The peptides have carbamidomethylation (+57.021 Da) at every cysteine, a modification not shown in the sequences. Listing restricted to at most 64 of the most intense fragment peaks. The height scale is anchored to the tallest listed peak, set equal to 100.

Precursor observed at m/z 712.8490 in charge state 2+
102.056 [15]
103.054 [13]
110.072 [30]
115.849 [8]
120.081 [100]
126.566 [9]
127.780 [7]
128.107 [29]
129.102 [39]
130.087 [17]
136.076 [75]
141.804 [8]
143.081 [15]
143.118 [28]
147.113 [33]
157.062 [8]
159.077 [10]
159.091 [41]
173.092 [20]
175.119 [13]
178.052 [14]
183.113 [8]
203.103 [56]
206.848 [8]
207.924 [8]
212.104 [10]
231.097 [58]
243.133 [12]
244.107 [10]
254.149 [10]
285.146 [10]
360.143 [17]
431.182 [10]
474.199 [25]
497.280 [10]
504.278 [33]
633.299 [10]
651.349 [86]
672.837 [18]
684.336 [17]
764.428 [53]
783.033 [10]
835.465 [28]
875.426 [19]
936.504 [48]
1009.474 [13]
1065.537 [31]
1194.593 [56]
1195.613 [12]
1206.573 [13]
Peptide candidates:
#1 TEEETALFSLER [0.99]
Modified residues: none | Elemental formula: C61H97N15O24 | Calculated mass: 1423.6831 Da | Mass error: +0.3 ppm | Intensity explained: 51% | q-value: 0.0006 | Protein match: Uncharacterized protein (SAMN05444388_10166, A0A1M5FRF6) | Residues: 124-135 | Protein's organism: Flavobacterium johnsoniae | Neutral mass: 1423.683 Da
Peaks accounted for: immonium E = 102.06, immonium F = 120.08, internal-TA = 173.09, y1 = 175.12, a2 = 203.10, b2 = 231.10, internal-LE = 243.13, b3 = 360.14, y4 = 504.28, y5 = 651.35, y6 = 764.43, y7 = 835.47, y8 = 936.50, y9 = 1065.54, y10 = 1194.59

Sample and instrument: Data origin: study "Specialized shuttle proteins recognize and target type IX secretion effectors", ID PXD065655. Sample organism: Flavobacterium johnsoniae. Sample details: strain: CJ1827 (streptomycin-resistant derivative of ATCC 17061); material: cell lysate; medium: Casitone Yeast Extract (CYE); extract: anti-GFP co-immunoprecipitation after DSSO cross-linking. enzyme=trypsin. The measurements were made on Q Exactive Plus. Multiply charged fragments may be listed at their singly charged m/z, since the data were charge-deconvoluted.